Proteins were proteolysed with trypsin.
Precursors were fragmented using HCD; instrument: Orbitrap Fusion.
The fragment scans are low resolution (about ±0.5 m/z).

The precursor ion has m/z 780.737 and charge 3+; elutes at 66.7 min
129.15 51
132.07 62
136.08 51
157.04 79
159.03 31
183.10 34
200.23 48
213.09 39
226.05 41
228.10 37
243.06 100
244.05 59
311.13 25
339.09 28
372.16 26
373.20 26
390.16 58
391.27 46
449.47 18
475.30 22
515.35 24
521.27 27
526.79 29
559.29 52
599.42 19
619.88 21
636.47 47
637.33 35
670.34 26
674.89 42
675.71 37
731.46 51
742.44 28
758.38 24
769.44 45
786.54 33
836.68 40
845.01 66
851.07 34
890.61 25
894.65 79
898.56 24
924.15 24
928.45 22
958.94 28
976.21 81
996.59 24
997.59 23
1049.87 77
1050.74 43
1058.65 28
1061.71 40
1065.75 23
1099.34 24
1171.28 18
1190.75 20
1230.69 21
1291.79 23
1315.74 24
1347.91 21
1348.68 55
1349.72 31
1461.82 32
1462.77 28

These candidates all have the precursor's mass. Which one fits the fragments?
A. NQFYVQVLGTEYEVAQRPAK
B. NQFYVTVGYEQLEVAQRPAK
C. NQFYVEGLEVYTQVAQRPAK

(A)
Matched b and y ions stand at 18 for A, 12 for B and 11 for C.

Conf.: 99%
What each peak is: y5 (599.42) | y6 (670.34) | y7 (769.44) | y8 (898.56) | y9 (1061.71) | y10 (1190.75) | y11 (1291.79) | y12 (1348.68) | y12++ (674.89) | y13 (1461.82) | y13++ (731.46) | y14+++ (521.27) | y15++ (845.01) | y16++ (894.65) | y17++ (976.21) | y18++ (1049.87) | b2 (243.06) | b3 (390.16) | b13++ (786.54) | y1-H2O (129.15) | y2-H2O (200.23) | b2-NH3 (226.05) | b3-H2O (372.16) | b3-NH3 (373.20) | Y immonium (136.08) | y12 isotope (1349.72) | y13 isotope (1462.77)